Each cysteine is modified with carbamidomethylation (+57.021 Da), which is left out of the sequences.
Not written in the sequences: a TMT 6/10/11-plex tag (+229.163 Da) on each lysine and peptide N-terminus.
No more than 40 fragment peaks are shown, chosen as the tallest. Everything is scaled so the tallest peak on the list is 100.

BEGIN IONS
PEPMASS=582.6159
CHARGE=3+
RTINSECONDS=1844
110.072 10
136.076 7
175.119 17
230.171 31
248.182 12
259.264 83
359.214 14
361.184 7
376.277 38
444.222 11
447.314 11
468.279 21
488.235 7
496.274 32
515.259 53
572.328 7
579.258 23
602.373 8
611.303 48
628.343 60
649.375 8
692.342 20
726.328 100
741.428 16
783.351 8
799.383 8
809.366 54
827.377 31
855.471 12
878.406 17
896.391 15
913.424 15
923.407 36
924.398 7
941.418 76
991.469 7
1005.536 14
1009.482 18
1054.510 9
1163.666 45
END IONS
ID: EHN[+0.9840]DTNILAM[+15.9949]GER
Match confidence: 0.99
Modified residues: deamidation on N3 and oxidation on M10
Formula: C68[13C]4H117N20[15N]O27S
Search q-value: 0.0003
From protein: Putative sugar phosphate isomerase YwlF (ywlF, P39156)
Location: 98-110
Species: Bacillus subtilis
Precursor neutral mass: 1744.826 Da
Marked peaks:
110.072 imm. H
175.119 y1
230.171 whole tag
359.214 b1
361.184 y3
444.222 y4-CH4SO
468.279 a2
496.274 b2
515.259 y5-CH4SO
579.258 y5
611.303 b3
628.343 y6-CH4SO
692.342 y6
726.328 b4
741.428 y7-CH4SO
799.383 a5
809.366 b5-H2O
827.377 b5
855.471 y8-CH4SO
913.424 a6
923.407 b6-H2O
924.398 b6-NH3
941.418 b6
1054.510 b7

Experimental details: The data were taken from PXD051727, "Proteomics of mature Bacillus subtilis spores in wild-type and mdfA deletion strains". Organism of origin: Bacillus subtilis PY79. Recorded for this sample: strain: PY79; material: mature spores; extract: high pH reversed-phase peptide fraction; fraction: 1. The peptides come from proteins digested with trypsin. These spectra were measured on Orbitrap Fusion.